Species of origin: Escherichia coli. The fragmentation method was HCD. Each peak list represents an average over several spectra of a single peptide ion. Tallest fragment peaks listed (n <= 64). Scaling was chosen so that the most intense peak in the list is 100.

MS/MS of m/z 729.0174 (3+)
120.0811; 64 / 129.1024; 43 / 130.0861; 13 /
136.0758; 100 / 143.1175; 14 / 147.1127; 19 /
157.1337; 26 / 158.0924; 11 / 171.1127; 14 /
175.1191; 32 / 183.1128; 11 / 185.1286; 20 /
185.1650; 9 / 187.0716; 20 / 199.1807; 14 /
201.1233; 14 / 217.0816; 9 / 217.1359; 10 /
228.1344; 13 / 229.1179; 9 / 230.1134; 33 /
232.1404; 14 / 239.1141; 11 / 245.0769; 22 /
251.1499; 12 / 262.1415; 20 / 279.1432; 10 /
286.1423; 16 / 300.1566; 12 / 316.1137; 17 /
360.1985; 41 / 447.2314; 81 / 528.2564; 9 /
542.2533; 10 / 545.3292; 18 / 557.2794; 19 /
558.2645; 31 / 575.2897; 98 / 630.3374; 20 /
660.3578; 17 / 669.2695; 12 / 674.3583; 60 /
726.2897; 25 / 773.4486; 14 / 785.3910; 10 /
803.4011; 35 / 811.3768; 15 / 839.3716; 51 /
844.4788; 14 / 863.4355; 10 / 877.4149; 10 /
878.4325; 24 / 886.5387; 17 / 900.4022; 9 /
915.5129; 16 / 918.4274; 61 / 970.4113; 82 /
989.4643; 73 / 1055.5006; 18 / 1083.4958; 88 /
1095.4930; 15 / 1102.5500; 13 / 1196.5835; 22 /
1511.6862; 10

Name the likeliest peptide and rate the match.
ALCDEHGIMLIADEVQSGAGR (prob. 99%)

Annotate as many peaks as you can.
575.2897: y6 | 1083.4958: b10 | 970.4113: b9 | 447.2314: y5 | 989.4643: y10 | 918.4274: y9 | 674.3583: y7 | 839.3716: b8 | 360.1985: y4 | 803.4011: y8 | 175.1191: y1 | 558.2645: y6-NH3 | 157.1337: a2 | 726.2897: b7 | 245.0769: internal-DE | 1196.5835: b11 | 185.1286: b2 | 187.0716: internal-AD | 557.2794: y6-H2O | 1055.5006: a10 | 316.1137: internal-ADE | 811.3768: a8 | 201.1233: internal-EV-CO | 232.1404: y2 | 171.1127: internal-GI | 143.1175: internal-GI-CO | 1102.5500: y11 | 228.1344: internal-VQ | 669.2695: b6 | 300.1566: internal-IAD | 158.0924: y1-NH3 | 542.2533: b10++ | 785.3910: y8-H2O | 279.1432: y6-H2O++ | 1511.6862: b14 | 217.0816: internal-DE-CO | 229.1179: internal-EV

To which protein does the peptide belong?
4-aminobutyrate aminotransferase GabT (gabT, P22256), residues 227 to 247.